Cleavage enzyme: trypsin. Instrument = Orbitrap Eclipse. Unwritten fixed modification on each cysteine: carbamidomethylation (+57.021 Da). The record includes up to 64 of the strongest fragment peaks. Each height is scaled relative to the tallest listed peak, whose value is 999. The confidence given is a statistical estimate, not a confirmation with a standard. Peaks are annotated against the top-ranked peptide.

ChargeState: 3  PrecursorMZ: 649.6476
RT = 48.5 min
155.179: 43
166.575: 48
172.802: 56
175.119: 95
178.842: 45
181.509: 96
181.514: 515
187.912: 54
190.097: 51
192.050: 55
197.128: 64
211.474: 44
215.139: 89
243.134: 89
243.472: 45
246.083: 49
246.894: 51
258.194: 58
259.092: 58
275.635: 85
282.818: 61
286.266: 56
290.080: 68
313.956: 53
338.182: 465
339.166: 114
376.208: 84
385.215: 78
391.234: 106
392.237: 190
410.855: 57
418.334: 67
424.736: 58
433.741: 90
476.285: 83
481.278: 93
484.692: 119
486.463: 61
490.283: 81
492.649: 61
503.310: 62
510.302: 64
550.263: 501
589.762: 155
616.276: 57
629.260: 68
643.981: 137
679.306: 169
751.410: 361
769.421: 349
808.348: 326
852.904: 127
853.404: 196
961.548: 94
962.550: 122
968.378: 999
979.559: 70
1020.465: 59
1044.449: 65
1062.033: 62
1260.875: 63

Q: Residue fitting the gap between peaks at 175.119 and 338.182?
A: Difference 163.063, in line with tyrosine (Y) (residue mass 163.063).

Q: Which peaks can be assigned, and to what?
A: 175.119 = y1 +R | 338.182 = y2 +Y | 550.263 = y4 +PD | 275.635 = y4 2+ | 679.306 = y5 +E | 808.348 = y6 +E | 968.378 = y7 +C | 484.692 = y7 2+ | 589.762 = y9 2+ +PL | 852.904 = y14 2+ | 243.134 = b2 +EL | 769.421 = b7 | 385.215 = b7 2+ | 433.741 = b8 2+ +P | 979.559 = b9 +L | 490.283 = b9 2+ | 339.166 = b3-H2O | 751.410 = b7-H2O | 376.208 = b7-H2O 2+ | 424.736 = b8-H2O 2+ | 961.548 = b9-H2O | 481.278 = b9-H2O 2+ | 215.139 = a2 | 259.092 = int EE | 290.080 = int CE | 629.260 = int PLCEE | 853.404 = y14 2+ isotope

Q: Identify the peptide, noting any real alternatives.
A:
1. ELNLKGNPLCEEPDYR: 0.99

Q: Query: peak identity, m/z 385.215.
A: Assignment for m/z 385.215: b7 2+, i.e. the first 7 residues (ELNLKGN), charge 2+.

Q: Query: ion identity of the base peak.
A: The ion observed at m/z 968.378 is y7. It represents the last 7 residues (CEEPDYR), charge 1+.

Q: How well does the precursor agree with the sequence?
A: m/z calculated: 649.6474. Resulting error: +0.3 ppm.